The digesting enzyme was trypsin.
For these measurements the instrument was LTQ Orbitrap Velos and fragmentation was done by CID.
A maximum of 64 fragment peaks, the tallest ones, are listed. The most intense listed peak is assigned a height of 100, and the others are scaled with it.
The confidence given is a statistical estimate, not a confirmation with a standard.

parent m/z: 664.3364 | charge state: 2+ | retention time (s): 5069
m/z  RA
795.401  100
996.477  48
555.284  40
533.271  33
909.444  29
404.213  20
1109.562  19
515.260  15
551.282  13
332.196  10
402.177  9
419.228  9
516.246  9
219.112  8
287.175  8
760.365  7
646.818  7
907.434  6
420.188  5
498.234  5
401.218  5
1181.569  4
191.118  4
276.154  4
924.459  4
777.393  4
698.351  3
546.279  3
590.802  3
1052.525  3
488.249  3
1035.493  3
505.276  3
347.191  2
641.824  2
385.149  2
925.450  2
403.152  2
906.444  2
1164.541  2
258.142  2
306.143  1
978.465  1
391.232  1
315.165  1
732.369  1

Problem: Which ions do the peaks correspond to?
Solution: 795.401 y7; 996.477 y9; 555.284 y10++; 533.271 b5; 909.444 y8; 404.213 y4; 1109.562 y10; 515.260 b5-H2O; 551.282 y5; 332.196 b3; 419.228 b4; 516.246 b5-NH3; 219.112 b2; 760.365 b7-NH3; 907.434 b8-NH3; 401.218 b4-H2O; 1181.569 b11; 191.118 a2; 276.154 y2; 924.459 b8; 777.393 b7; 698.351 y6; 546.279 y10-H2O++; 590.802 y11++; 1052.525 b10; 1035.493 b10-NH3; 505.276 a5; 347.191 y3; 906.444 b8-H2O; 1164.541 b11-NH3; 258.142 y2-H2O; 978.465 y9-H2O; 391.232 a4; 315.165 internal ISN

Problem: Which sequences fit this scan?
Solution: FAISNPFFGAEK [very strong, 99%]

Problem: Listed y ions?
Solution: y2, y3, y4, y5, y6, y7, y8, y9, y10 and y11.

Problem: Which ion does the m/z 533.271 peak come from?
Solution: Ion: b5. m/z: 533.271. Corresponds to the first 5 residues (FAISN), charge 1+.

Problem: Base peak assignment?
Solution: For m/z 795.401, the assignment is y7: the last 7 residues (PFFGAEK), charge 1+.